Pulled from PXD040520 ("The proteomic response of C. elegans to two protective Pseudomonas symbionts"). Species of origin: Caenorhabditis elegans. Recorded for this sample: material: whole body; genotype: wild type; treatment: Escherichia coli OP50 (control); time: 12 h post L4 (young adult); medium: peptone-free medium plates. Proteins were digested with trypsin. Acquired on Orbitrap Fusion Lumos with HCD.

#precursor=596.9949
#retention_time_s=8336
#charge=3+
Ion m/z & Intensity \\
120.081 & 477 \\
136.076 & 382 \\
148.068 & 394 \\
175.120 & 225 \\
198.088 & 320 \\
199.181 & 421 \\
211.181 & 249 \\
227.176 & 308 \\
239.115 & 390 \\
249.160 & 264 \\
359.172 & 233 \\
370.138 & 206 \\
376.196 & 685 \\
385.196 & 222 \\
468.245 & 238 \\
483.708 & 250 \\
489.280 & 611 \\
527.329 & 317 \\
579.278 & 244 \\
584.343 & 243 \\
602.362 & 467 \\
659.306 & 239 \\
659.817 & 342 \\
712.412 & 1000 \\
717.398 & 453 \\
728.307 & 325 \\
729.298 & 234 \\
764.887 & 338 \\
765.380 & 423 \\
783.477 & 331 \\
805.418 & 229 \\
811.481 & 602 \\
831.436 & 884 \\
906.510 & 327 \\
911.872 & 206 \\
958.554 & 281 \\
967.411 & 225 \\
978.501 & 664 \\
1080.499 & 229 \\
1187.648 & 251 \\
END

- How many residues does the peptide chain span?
  Length: 17 residues.

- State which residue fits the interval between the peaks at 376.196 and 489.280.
  For a gap of 113.084, the match is leucine or isoleucine (L/I), with residue mass 113.084.

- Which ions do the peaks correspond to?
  {"712.412": "b7", "831.436": "y8", "376.196": "y4", "978.501": "y9", "489.280": "y5", "811.481": "b8", "120.081": "Imm-F", "602.362": "y6", "717.398": "y7", "199.181": "int(LL-CO)", "527.329": "b5", "227.176": "int(LL)", "958.554": "b9", "359.172": "y4-NH3", "175.120": "y1"}

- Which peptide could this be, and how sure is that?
  RIGSIANVFNDLLSGGR - confident, 99%

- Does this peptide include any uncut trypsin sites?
  Yes; the enzyme missed 1, after R1.

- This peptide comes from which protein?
  DUF19 domain-containing protein (CELE_T19B10.2, Q22562), residues 248 to 264.

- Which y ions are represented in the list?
  y1, y4, y5, y6, y7, y8 and y9.